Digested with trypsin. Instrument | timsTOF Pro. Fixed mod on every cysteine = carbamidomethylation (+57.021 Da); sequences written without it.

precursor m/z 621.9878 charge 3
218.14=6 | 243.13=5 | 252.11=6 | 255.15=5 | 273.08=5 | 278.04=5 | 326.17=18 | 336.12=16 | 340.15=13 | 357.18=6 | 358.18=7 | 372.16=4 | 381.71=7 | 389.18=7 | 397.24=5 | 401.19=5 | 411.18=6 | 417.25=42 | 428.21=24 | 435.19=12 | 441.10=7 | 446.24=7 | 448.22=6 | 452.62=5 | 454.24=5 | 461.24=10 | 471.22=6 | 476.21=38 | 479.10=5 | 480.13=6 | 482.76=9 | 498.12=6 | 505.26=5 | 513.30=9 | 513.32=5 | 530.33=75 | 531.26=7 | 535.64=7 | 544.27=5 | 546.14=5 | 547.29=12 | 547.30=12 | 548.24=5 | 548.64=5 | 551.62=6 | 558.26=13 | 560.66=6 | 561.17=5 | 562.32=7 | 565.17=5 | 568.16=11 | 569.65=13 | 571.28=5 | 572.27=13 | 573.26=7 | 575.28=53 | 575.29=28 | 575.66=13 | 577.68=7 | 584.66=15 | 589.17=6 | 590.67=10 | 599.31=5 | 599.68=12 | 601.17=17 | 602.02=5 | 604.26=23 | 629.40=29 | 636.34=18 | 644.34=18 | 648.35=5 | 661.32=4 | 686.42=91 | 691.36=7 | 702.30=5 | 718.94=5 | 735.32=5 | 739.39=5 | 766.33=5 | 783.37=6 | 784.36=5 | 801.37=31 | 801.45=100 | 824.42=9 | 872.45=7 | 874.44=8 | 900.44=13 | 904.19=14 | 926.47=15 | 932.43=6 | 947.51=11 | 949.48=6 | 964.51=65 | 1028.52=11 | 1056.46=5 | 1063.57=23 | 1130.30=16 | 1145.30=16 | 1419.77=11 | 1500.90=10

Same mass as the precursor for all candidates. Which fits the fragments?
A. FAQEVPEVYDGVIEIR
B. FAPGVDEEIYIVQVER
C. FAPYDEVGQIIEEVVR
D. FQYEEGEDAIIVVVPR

Option A.

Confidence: 0.99
Fragment annotation: y7 = 801.45, y6 = 686.42, y4 = 530.33, y8 = 964.51, b5 = 575.28, y3 = 417.25, b4 = 476.21, b7 = 801.37, y5 = 629.40, int AQEV = 428.21, int PEVYD = 604.26, y9 = 1063.57, y11-18(2+) = 636.34, int YDG = 336.12, b5-17 = 558.26, b8 = 900.44, int VYDG = 435.19, a5 = 547.29, y8(2+) = 482.76, y4-17 = 513.30, int QEV = 357.18, b7-18 = 783.37, a4 = 448.22, int IE = 243.13